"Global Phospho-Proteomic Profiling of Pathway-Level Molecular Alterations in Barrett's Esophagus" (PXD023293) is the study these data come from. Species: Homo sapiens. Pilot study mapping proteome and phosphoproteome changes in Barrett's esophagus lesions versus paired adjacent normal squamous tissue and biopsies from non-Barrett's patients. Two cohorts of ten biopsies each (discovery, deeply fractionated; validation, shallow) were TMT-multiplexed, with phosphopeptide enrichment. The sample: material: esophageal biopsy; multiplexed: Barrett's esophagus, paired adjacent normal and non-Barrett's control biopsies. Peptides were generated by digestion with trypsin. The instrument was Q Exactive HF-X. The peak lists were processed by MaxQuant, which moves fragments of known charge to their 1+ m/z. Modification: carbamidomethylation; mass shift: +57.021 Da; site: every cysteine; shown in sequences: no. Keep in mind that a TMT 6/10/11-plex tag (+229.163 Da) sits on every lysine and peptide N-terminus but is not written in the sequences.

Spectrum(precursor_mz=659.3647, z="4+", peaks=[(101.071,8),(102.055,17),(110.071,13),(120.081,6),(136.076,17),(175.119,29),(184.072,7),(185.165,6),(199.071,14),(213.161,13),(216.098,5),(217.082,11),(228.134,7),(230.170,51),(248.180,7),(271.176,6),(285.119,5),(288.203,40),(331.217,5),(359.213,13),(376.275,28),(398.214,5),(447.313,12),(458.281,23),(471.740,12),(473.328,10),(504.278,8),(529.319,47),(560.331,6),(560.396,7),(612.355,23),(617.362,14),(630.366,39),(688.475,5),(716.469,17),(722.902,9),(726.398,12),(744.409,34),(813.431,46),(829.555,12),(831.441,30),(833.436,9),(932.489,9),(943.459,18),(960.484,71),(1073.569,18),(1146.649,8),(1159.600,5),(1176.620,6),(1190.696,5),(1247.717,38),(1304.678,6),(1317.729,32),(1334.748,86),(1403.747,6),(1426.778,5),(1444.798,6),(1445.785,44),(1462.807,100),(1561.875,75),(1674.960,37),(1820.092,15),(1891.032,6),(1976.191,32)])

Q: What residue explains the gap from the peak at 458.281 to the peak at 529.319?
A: It works out to 71.038, which fits alanine (A) (residue mass 71.037).

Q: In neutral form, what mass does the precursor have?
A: The m/z less the proton mass (1.00728), all multiplied by 4, is 2633.430 Da.

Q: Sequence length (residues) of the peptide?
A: It contains 20 residues.

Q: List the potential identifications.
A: EVATNSELVQSGKSEISELR
Reliability: 99%

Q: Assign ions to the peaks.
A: 1462.81 is y11; 1334.75 is y10; 1561.88 is y12; 960.48 is b7; 230.17 is whole tag; 529.32 is b3; 813.43 is b6-H2O; 1445.79 is y11-NH3; 288.20 is y2; 630.37 is b4; 1247.72 is y9; 1674.96 is y13; 744.41 is b5; 1317.73 is y10-NH3; 831.44 is b6; 175.12 is y1; 458.28 is b2; 612.36 is b4-H2O; 943.46 is b7-NH3; 1073.57 is b8; 102.06 is E immonium; 199.07 is int(SE-H2O); 617.36 is y5; 213.16 is int(LV); 359.21 is b1; 726.40 is y18+++; 217.08 is int(SE); 833.44 is y7; 932.49 is a7; 722.90 is y11-H2O++; 504.28 is y4; 101.07 is Q immonium; 228.13 is int(VQ); 1444.80 is y11-H2O; 185.17 is int(LV-CO); 1891.03 is y15; 271.18 is y2-NH3; 1190.70 is y8; 216.10 is int(TN); 331.22 is a1

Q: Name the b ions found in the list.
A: b1, b2, b3, b4, b5, b6, b7 and b8.

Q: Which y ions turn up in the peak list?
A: y1, y2, y4, y5, y7, y8, y9, y10, y11, y12, y13, y15 and y18.

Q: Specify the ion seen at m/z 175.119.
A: You are looking at y1 at m/z 175.119, which corresponds to the last residue (R), charge 1+.